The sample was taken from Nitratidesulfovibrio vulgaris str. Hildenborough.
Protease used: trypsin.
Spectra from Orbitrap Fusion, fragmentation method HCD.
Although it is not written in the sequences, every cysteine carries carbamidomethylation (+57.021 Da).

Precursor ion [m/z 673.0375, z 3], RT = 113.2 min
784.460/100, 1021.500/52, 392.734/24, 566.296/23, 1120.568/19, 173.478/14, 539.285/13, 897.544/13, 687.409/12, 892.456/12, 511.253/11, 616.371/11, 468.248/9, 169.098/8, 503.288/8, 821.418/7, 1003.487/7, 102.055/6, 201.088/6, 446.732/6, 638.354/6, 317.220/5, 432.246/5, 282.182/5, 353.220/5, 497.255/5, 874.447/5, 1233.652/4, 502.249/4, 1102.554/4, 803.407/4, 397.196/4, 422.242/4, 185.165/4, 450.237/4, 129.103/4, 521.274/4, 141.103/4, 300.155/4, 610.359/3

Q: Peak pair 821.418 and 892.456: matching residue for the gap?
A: The spacing comes out at 71.038. That corresponds to alanine (A), residue mass 71.037.

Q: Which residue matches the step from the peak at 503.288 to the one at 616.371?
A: Difference 113.083, in line with leucine or isoleucine (L/I) (residue mass 113.084).

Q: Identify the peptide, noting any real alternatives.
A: VLDHTPGTAEVLPAIADAVK (prob. 0.99)

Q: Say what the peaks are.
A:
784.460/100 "y8", 1021.500/52 "b10", 392.734/24 "y8²⁺", 566.296/23 "b5", 1120.568/19 "b11", 173.478/14 "?", 539.285/13 "int(PAIADA)", 897.544/13 "y9", 687.409/12 "y7", 892.456/12 "b9", 511.253/11 "b10²⁺", 616.371/11 "y6", 468.248/9 "int(PAIAD)", 169.098/8 "int(PA)", 503.288/8 "y5", 821.418/7 "b8", 1003.487/7 "b10-H2O", 102.055/6 "immonium E", 201.088/6 "int(AE)", 446.732/6 "b9²⁺", 638.354/6 "?", 317.220/5 "y3", 432.246/5 "y4", 282.182/5 "int(LPA)", 353.220/5 "int(PAIA)", 497.255/5 "?", 874.447/5 "b9-H2O", 1233.652/4 "b12", 502.249/4 "b10-H2O²⁺", 1102.554/4 "b11-H2O", 803.407/4 "b8-H2O", 397.196/4 "?", 422.242/4 "?", 185.165/4 "a2", 450.237/4 "?", 129.103/4 "y1-H2O", 521.274/4 "?", 141.103/4 "int(PA-CO)", 300.155/4 "int(AEV)", 610.359/3 "?"

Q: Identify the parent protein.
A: Dehydrogenase, FMN-dependent family (DVU_2784, Q727S1), residues 241 to 260.

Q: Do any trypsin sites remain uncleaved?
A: No missed cleavages.

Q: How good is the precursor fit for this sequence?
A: Taking 673.0370 as the calculated m/z, the error equals +0.8 ppm.

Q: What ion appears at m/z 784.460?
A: The peak at m/z 784.460 belongs to y8, i.e. the last 8 residues (PAIADAVK), charge 1+.